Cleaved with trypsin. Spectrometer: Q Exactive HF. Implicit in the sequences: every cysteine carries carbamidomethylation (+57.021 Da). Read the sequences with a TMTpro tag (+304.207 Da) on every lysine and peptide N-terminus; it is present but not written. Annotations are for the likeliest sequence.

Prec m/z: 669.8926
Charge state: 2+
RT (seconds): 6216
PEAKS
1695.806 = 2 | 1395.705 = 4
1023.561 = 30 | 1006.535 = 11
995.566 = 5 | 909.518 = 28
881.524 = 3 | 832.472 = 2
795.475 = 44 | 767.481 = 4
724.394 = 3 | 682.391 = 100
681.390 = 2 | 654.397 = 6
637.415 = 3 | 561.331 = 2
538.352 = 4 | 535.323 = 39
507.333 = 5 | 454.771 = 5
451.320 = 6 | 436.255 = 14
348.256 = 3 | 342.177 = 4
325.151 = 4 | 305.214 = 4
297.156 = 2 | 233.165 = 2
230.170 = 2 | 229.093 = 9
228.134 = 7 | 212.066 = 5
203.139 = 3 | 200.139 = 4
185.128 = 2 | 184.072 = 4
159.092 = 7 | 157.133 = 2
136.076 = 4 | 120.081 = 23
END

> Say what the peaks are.
* 203.139 = y2
* 436.255 = b1
* 535.323 = b2
* 682.391 = b3
* 795.475 = b4
* 909.518 = b5
* 1023.561 = b6
* 185.128 = y2-H2O
* 1006.535 = b6-NH3
* 507.333 = a2
* 654.397 = a3
* 767.481 = a4
* 881.524 = a5
* 995.566 = a6
* 200.139 = internal-IN-CO
* 228.134 = internal-IN
* 229.093 = internal-NN
* 342.177 = internal-INN
* 120.081 = immonium F
* 305.214 = cleaved tag

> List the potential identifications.
MVFINNIAL
Probability correct: 0.99